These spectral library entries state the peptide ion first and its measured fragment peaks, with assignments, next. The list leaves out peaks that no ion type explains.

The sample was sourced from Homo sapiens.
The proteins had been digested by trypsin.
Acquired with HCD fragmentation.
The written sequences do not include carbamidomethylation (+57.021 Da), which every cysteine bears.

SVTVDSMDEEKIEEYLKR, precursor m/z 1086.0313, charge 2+
1883.903 <12> (y15)
1784.838 <55> (y14)
1669.807 <36> (y13)
1592.692 <12> (b14)
1582.782 <22> (y12)
1463.645 <15> (b13)
1451.738 <59> (y11)
1336.710 <55> (y10)
1334.613 <21> (b12)
1207.668 <40> (y9)
1077.026 <66> (precursor-H2O²⁺)
992.981 <80> (y16²⁺)
983.972 <12> (y16-H2O²⁺)
950.531 <56> (y7)
942.456 <41> (y15²⁺)
892.922 <42> (y14²⁺)
837.446 <67> (y6)
835.411 <100> (y13²⁺)
708.404 <39> (y5)
579.362 <50> (y4)
571.274 <11> (b6-H2O)
502.251 <14> (b5)
416.298 <19> (y3)
369.213 <35> (b4-H2O)
316.150 <35> (internal-TVD)
303.214 <14> (y2)
288.155 <51> (b3)
270.144 <48> (b3-H2O)
201.123 <15> (internal-VT)
187.108 <36> (b2)
175.119 <71> (y1)
173.128 <13> (internal-VT-CO)
159.113 <36> (a2)
Confidence: confident